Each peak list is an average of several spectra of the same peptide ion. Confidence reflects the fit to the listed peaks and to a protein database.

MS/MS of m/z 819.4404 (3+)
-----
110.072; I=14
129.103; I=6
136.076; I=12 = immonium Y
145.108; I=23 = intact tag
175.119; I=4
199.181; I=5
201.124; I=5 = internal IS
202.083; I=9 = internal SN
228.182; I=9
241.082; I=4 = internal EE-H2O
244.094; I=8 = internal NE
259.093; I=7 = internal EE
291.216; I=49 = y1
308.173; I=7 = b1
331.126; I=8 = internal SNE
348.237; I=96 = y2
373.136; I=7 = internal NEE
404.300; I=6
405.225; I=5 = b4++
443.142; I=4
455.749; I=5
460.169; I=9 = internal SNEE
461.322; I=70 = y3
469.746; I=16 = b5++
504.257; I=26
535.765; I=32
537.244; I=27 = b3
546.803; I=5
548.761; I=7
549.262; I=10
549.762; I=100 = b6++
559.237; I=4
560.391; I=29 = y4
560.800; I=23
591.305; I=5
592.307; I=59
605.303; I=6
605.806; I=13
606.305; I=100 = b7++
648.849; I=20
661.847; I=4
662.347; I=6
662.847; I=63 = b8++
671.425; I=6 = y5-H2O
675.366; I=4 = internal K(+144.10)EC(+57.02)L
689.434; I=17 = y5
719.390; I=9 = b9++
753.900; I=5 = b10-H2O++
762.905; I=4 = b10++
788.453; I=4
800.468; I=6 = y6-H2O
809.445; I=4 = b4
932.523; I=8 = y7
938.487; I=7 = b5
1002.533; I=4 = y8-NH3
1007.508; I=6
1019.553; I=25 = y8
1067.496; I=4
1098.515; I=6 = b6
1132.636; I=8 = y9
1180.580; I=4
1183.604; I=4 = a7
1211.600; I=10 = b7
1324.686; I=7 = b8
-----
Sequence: (+144.10)-YNDK(+144.10)EC(+57.02)LLISNEEVLGK(+144.10)
Confidence: 99%
Molecular formula: C99[13C]9H178N25[15N]3O34S
Calculated monoisotopic mass: 2455.2994 Da
Cleavages seen: 14 of 16
Order not shown by the fragments: N2-D3, N11-E12

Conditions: Origin (species): Plasmodium falciparum. Note that fragmentation was by HCD.